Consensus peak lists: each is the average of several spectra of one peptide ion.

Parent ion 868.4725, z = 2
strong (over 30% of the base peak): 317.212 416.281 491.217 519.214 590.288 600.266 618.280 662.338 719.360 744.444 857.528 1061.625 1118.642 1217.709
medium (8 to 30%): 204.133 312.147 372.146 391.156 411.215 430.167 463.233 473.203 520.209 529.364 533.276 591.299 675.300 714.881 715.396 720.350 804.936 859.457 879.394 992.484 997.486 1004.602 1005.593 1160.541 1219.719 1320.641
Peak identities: y2 at 204.133; y3 at 317.212; y4 at 416.281; y5 at 529.364; y7 at 744.444; y8 at 857.528; y9 at 1004.602; y10 at 1061.625; y11 at 1118.642; y12 at 1217.709; b5 at 372.146; b6 at 519.214; b7 at 618.280; b8 at 675.300; b10 at 879.394; b14 at 1320.641; b7-H2O at 600.266; a6 at 491.217; a7 at 590.288; prec-H2O++ at 859.457; internal GDAF at 391.156; b6 isotope at 520.209; a7 isotope at 591.299; y9 isotope at 1005.593
Best candidate: GAGDAFVGGFLSQLVLGK
Probability correct: 99%
Elemental formula: C80H126N20O23
Theoretical neutral mass: 1734.9305 Da
Bonds covered: 11 of 17
Order not shown by the fragments: G1-A5, S12-Q13, G17-K18

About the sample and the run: Source organism: Zea mays. Tandem mass spectra were obtained by CID.